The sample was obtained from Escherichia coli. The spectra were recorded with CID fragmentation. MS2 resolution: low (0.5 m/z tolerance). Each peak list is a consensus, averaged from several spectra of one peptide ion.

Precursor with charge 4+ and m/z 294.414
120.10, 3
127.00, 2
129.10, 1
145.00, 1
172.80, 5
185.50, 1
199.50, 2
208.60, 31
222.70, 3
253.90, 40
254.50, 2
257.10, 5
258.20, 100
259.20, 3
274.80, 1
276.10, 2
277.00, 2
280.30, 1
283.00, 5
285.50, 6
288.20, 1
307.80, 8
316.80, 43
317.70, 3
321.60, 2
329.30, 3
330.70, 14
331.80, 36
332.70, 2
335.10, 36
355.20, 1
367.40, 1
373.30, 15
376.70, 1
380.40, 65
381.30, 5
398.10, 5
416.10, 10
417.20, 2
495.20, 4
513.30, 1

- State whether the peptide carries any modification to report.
  The answer is no.

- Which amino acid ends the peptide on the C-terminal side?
  Arginine, written R.

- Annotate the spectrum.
  m/z 222.70: y3++
m/z 258.20: y4++
m/z 331.80: y5++
m/z 380.40: y6++
m/z 253.90: y6+++
m/z 335.10: y8+++
m/z 373.30: y9+++
m/z 416.10: b4
m/z 208.60: b4++
m/z 257.10: b5++
m/z 330.70: b6++
m/z 398.10: b4-H2O
m/z 495.20: b5-H2O
m/z 120.10: imm F
m/z 417.20: b4 isotope

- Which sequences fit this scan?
  GDKDPFALRR
Reliability: confident
Could also be: -

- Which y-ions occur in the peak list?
  y3, y4, y5, y6, y8 and y9.

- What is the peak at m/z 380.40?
  The signal at m/z 380.40 is annotated y6++: the last 6 residues (PFALRR), charge 2+.